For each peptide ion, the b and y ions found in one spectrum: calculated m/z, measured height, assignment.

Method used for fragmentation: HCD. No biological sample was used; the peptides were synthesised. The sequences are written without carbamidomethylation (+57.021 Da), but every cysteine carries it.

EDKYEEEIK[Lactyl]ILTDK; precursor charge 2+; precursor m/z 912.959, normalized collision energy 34
add_peak(1452.75, 58) <y11>;
add_peak(1349.65, 12) <b10>;
add_peak(1289.68, 72) <y10>;
add_peak(1236.56, 20) <b9>;
add_peak(1160.64, 52) <y9>;
add_peak(1036.45, 20) <b8>;
add_peak(1031.60, 41) <y8>;
add_peak(923.36, 12) <b7>;
add_peak(902.56, 32) <y7>;
add_peak(848.44, 6) <y13^2>;
add_peak(794.32, 11) <b6>;
add_peak(790.92, 20) <y12^2>;
add_peak(789.47, 54) <y6>;
add_peak(665.28, 21) <b5>;
add_peak(618.79, 4) <b9^2>;
add_peak(589.36, 52) <y5>;
add_peak(536.24, 52) <b4>;
add_peak(476.27, 100) <y4>;
add_peak(373.17, 19) <b3>;
add_peak(363.19, 97) <y3>;
add_peak(262.14, 55) <y2>;
add_peak(245.08, 7) <b2>;
add_peak(147.11, 42) <y1>

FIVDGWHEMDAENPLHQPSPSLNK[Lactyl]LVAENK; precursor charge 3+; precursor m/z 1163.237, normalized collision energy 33
add_peak(1754.78, 13) <b15>;
add_peak(1733.92, 5) <y15>;
add_peak(1596.86, 6) <y14>;
add_peak(1564.74, 4) <y27^2>;
add_peak(1544.65, 35) <b13>;
add_peak(1468.80, 100) <y13>;
add_peak(1430.60, 21) <b12>;
add_peak(1408.16, 8) <b24^2>;
add_peak(1385.68, 7) <y24^2>;
add_peak(1371.75, 7) <y12>;
add_peak(1308.10, 4) <b23^2>;
add_peak(1301.56, 13) <b11>;
add_peak(1284.72, 25) <y11>;
add_peak(1230.52, 19) <b10>;
add_peak(1115.50, 10) <b9>;
add_peak(1102.50, 8) <b19^2>;
add_peak(1100.63, 5) <y9>;
add_peak(1029.55, 4) <y18^2>;
add_peak(1010.45, 29) <b17^2>;
add_peak(987.55, 10) <y8>;
add_peak(984.46, 18) <b8>;
add_peak(972.53, 5) <y17^2>;
add_peak(946.43, 16) <b16^2>;
add_peak(873.50, 11) <y7>;
add_peak(867.46, 4) <y15^2>;
add_peak(855.41, 18) <b7>;
add_peak(821.35, 7) <b14^2>;
add_peak(772.83, 9) <b13^2>;
add_peak(718.36, 4) <b6>;
add_peak(715.81, 4) <b12^2>;
add_peak(673.39, 15) <y6>;
add_peak(642.86, 3) <y11^2>;
add_peak(560.30, 24) <y5>;
add_peak(532.28, 5) <b5>;
add_peak(475.26, 4) <b4>;
add_peak(461.24, 56) <y4>;
add_peak(390.20, 18) <y3>;
add_peak(360.23, 6) <b3>;
add_peak(261.16, 65) <b2>;
add_peak(261.16, 65) <y2>;
add_peak(159.09, 3) <immonium W>;
add_peak(147.11, 7) <y1>

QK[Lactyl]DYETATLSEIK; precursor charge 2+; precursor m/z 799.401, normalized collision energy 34
add_peak(1469.74, 8) <y12>;
add_peak(1269.62, 94) <y11>;
add_peak(1154.59, 52) <y10>;
add_peak(1009.45, 5) <b8>;
add_peak(991.53, 74) <y9>;
add_peak(908.40, 4) <b7>;
add_peak(862.49, 100) <y8>;
add_peak(761.44, 54) <y7>;
add_peak(736.31, 9) <b5>;
add_peak(690.40, 53) <y6>;
add_peak(589.36, 39) <y5>;
add_peak(505.23, 3) <b8^2>;
add_peak(476.27, 84) <y4>;
add_peak(444.21, 15) <b3>;
add_peak(389.24, 20) <y3>;
add_peak(329.18, 30) <b2>;
add_peak(260.20, 70) <y2>;
add_peak(147.11, 59) <y1>